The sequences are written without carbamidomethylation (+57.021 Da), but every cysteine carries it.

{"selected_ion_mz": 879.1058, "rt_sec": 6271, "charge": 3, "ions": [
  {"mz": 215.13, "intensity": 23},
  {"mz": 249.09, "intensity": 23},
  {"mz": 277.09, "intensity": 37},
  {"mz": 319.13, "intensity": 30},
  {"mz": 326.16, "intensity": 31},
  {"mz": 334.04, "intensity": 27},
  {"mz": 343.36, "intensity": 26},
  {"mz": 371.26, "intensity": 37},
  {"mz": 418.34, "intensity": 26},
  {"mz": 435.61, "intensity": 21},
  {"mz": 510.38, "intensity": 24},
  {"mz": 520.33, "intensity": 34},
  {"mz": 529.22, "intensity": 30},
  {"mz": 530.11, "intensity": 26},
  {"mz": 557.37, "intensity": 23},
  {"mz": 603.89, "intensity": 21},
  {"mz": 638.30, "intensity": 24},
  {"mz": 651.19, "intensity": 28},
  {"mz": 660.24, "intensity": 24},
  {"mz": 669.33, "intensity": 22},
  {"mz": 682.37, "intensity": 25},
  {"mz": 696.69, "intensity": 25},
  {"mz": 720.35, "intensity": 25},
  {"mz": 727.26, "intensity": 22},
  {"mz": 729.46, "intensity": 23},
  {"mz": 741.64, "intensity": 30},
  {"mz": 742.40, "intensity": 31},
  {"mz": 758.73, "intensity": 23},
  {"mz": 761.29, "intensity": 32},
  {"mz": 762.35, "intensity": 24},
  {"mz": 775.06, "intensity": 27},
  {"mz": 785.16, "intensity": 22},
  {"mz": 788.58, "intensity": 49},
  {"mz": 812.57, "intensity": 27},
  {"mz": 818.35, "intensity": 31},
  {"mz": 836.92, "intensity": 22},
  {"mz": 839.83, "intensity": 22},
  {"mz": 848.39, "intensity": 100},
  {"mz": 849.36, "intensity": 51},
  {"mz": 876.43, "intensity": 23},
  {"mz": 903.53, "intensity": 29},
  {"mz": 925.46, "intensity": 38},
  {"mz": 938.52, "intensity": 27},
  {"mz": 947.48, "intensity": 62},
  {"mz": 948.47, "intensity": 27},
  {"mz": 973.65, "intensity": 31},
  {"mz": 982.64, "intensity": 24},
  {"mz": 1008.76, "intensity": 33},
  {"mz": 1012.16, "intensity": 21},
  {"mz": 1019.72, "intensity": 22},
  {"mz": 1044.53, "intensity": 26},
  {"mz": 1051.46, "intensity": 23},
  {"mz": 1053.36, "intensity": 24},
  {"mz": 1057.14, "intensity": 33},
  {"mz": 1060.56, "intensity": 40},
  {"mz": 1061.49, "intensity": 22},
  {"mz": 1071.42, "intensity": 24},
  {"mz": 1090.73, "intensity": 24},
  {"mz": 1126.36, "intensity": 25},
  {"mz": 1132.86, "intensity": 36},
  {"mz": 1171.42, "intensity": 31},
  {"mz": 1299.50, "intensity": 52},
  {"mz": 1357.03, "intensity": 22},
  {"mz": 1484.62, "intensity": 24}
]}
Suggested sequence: IVLTDENGNDVEFELVSTLEVDGK
Confidence: 0.99
PTMs: none
Calculated monoisotopic mass: 2634.2912 Da
Precursor mass error: +1.6 ppm
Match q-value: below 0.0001
Protein: UPF0473 protein HMPREF0389_00965 (HMPREF0389_00965, D6GQJ0)
Protein's organism: Filifactor alocis
Measured neutral mass: 2634.296 Da
Residues whose order the peaks leave open: I1-L3, T4-D10, V11-E12, F13-E14, L19-V21, D22-K24
Interpreted peaks: {"y3": 319.13, "y6": 660.24, "y7": 761.29, "y8": 848.39, "y9": 947.48, "y10": 1060.56, "y12++": 669.33, "b3": 326.16, "b10": 1071.42, "b12": 1299.50, "b14++": 788.58, "y5-H2O": 529.22, "b10-H2O": 1053.36, "y8 M+1": 849.36, "y9 M+1": 948.47, "y10 M+1": 1061.49}

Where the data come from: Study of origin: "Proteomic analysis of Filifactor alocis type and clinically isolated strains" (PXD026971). Sample: Filifactor alocis. The sample: material: cells; medium: fastidious anaerobe agar; time: 3 days; extract: tryptic digest (PreOmics iST). Proteins were cut into peptides with trypsin. Recorded with HCD fragmentation (instrument: Orbitrap Fusion). Fragments were measured at unit resolution, so match them within 0.5 m/z.